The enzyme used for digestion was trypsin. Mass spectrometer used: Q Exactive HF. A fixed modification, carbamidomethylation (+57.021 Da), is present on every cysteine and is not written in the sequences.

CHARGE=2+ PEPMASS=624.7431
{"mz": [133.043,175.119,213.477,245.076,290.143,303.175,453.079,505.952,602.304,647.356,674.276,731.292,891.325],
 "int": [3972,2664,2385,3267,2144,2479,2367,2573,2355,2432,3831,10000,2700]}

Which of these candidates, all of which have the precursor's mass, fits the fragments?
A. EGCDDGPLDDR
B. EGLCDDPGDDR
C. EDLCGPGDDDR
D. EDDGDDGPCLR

Final answer: C, EDLCGPGDDDR. Number of matched b and y ions: 2 for A, 3 for B, 6 for C and 3 for D.

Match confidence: high, 99%
Peak labels: {"175.12": "y1", "290.14": "y2", "674.28": "y6", "731.29": "y7", "891.33": "y8", "245.08": "b2", "133.04": "imm. C(cam)"}